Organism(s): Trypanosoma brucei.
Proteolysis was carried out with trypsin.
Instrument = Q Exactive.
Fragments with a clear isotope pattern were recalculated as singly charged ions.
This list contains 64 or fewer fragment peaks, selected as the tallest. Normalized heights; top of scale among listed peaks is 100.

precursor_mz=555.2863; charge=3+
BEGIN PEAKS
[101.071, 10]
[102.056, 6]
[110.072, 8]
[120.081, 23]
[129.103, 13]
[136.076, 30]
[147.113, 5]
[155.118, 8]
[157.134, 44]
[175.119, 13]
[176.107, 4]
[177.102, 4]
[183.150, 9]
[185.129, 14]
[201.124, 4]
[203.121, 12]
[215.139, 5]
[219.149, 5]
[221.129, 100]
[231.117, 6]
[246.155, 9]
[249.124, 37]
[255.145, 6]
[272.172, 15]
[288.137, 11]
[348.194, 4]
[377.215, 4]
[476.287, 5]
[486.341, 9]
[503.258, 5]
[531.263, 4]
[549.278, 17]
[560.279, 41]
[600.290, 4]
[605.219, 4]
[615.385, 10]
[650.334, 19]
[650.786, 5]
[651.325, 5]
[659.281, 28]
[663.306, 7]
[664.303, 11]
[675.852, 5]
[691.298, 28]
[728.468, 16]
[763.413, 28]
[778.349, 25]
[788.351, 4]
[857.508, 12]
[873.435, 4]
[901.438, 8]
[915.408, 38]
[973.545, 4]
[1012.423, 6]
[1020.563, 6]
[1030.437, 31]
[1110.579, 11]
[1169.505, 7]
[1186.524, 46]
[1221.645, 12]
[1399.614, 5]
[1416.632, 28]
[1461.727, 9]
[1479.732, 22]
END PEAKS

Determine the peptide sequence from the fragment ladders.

Given a precursor m/z of 555.2863 and a charge of 3+, the neutral mass equals 1662.837 Da.

y series, C-terminal residue first, counted from water plus a proton (19.018):
y1 175.119: +156.101 = R
y3 377.215: +202.096 = a gap that could be A + M, or T + T
y4 476.287: +99.072 = V
y(n) 650.334: +174.047 = possibly S + S
y(n) 763.413: +113.079 = L/I
y(n) 973.545: +210.132 = a gap that could be L/I + P
Taking the last y ion from MH+ leaves 690.30 = a gap (residues unknown)

Starting from a proton (1.007), the b series reads from the N-terminus:
b(n) 531.263: +530.256 = a gap (residues unknown)
b(n) 691.298: +160.035 = C(+57.02)
b(n) 788.351: +97.053 = P
b(n) 901.438: +113.087 = L/I

So far the sequence reads [gap 530.256]C[Carbamidomethyl]PLL[gap 174.047]V[gap 202.096]R, with masses in place of the unread parts. L = Leu or Ile.

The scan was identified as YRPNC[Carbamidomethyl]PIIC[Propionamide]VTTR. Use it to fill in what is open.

530.256 = YRPN (calculated 530.260)
174.047 = C[Propionamide] (calculated 174.046)
202.096 = TT (calculated 202.095)
Its calculated mass is 1662.833 Da, and the precursor gives 1662.837.

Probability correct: 0.90
Assigned peaks: 136.08 = immonium Y; 175.12 = y1; 377.22 = y3; 476.29 = y4; 531.26 = b4; 549.28 = prec-H2O^3+; 650.33 = y5; 663.31 = a5; 691.30 = b5; 763.41 = y6; 788.35 = b6; 873.44 = a7; 901.44 = b7; 973.55 = y8